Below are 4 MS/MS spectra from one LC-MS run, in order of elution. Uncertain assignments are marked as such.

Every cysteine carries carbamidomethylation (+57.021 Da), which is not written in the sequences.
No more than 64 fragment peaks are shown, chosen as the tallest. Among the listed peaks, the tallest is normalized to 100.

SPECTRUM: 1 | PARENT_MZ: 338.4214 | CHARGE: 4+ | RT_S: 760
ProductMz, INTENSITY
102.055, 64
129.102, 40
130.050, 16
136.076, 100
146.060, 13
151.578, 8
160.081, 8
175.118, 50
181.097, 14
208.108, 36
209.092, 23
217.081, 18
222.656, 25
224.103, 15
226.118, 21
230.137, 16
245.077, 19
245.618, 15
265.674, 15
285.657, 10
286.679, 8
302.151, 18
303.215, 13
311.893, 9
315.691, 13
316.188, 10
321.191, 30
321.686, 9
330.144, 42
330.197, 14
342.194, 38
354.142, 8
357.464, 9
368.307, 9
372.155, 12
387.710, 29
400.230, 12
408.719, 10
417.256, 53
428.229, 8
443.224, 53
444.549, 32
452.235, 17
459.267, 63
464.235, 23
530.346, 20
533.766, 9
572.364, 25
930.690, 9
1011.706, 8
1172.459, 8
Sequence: (ac)-NKYEDEINKR, near certain
Calculated monoisotopic mass: 1349.6575 Da; Explained intensity: 43%; Bond coverage: 8 of 9; Measured neutral mass: 1349.656 Da; Order taken from the database: N1-K2
Fragment assignments:
ion	m/z
imm E	102.055
imm Y	136.076
y1	175.118
y4^2+	265.674
y2	303.215
y5-H2O^2+	321.191
y5-NH3^2+	321.686
y5^2+	330.197
y6^2+	387.710
y3-NH3	400.230
y3	417.256
y7-H2O^2+	443.224
y7^2+	452.235
y4	530.346
y8^2+	533.766

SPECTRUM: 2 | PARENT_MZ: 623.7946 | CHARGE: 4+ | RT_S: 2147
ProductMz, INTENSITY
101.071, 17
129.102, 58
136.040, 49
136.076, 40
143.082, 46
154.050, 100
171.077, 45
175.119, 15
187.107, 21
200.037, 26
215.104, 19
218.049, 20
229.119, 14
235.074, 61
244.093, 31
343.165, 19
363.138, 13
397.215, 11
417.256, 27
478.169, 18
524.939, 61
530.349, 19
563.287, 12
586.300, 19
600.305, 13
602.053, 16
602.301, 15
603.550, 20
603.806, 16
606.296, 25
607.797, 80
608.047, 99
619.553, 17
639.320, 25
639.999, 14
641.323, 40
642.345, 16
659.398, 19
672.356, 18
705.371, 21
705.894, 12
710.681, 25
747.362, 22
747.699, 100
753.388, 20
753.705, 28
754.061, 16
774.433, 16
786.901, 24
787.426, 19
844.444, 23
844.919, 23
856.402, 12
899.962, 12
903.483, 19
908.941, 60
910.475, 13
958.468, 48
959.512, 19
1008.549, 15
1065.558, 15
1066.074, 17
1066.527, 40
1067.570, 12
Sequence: SM(ox)QDVVEDYKSKYEDEINKR, near certain
Calculated monoisotopic mass: 2491.1537 Da; Explained intensity: 46%; Bond coverage: 13 of 19; Taxon: Homo sapiens; Measured neutral mass: 2491.149 Da; Order taken from the database: S1-M2, S11-K12, Y13-E16, N18-K19
Fragment assignments:
ion	m/z
imm Q	101.071
imm Y	136.076
b2-CH4SO	171.077
y1	175.119
b2	235.074
b3	363.138
y3	417.256
b4	478.169
y12^3+	524.939
y4	530.349
y13^3+	563.287
y14^3+	606.296
precursor-CH4SO^4+	607.797
precursor-CH4SO^4+ isotope	608.047
y15^3+	639.320
y10^2+	641.323
y5-NH3	642.345
y11^2+	705.371
y17^3+	710.681
y12^2+	786.901
y14^2+	908.941
y15^2+	958.468
y8	1066.527

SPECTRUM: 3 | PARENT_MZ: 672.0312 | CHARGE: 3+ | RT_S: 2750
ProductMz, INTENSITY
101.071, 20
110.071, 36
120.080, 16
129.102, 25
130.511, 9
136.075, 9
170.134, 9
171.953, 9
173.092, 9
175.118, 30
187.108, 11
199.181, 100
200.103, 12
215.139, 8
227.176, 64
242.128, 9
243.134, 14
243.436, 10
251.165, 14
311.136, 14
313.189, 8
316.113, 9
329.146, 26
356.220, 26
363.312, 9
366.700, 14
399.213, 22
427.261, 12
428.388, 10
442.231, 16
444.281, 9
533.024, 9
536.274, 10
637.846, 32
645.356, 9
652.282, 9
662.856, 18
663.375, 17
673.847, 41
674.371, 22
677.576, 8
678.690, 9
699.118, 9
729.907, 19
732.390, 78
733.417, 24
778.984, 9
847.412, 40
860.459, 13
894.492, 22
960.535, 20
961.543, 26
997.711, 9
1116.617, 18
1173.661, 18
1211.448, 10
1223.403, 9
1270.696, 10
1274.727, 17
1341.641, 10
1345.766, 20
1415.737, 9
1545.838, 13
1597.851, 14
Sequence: LLEAQIATGGVIDPVHSHR via the M+1 peak, likely; LLEAQ(deam)IATGGVIDPVHSHR, long shot
Measured neutral mass: 2013.072 Da (M+1 peak)
Fragment assignments (first sequence):
ion	m/z
imm Q	101.071
imm H	110.071
internal-AT	173.092
y1	175.118
a2	199.181
internal-AQ	200.103
internal-LE-CO	215.139
b2	227.176
internal-LE	243.134
internal-EAQ-H2O	311.136
internal-AQI	313.189
internal-EAQ	329.146
b3	356.220
y6^2+	366.700
y3	399.213
b4	427.261
internal-LEAQ	442.231
y4	536.274
y12^2+	637.846
y14^2+	729.907
y6	732.390
y7	847.412
y10	1116.617
b16-NH3	1597.851

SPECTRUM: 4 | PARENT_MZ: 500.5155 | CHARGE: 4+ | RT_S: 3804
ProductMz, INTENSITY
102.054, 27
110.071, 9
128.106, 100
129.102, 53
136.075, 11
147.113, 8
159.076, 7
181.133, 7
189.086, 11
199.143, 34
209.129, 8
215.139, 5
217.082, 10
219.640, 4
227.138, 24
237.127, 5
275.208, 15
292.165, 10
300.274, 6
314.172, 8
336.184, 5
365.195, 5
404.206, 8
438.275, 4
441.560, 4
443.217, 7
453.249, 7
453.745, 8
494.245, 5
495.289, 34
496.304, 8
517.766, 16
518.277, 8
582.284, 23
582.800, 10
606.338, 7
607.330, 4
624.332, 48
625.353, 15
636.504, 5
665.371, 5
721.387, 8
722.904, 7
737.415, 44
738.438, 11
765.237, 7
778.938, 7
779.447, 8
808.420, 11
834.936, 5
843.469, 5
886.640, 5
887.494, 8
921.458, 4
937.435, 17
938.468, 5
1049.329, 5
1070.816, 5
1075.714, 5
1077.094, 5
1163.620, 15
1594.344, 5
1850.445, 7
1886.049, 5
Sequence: (ac)-LASELNHVQEVLEGYKK, near certain
Calculated monoisotopic mass: 1998.0422 Da; Explained intensity: 69%; Bond coverage: 14 of 16; Measured neutral mass: 1998.033 Da; Order taken from the database: L1-A2, L5-N6
Fragment assignments:
ion	m/z
imm E	102.054
imm H	110.071
a1	128.106
y1-H2O	129.102
imm Y	136.075
y1	147.113
internal-AS	159.076
internal-SE-CO	189.086
a2	199.143
b2-H2O	209.129
internal-SE	217.082
y3^2+	219.640
b2	227.138
y2	275.208
internal-YK	292.165
b3	314.172
y9^3+	365.195
b7^2+	404.206
y3	438.275
b4	443.217
b8^2+	453.745
y4	495.289
b9^2+	517.766
b10^2+	582.284
y5	624.332
y11^2+	665.371
y6	737.415
y13^2+	778.938
y14-NH3^2+	834.936

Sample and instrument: organism=Homo sapiens. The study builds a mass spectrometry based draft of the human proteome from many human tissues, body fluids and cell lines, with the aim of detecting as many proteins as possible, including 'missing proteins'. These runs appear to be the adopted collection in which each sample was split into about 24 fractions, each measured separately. Enzyme: trypsin. Frag. method: HCD.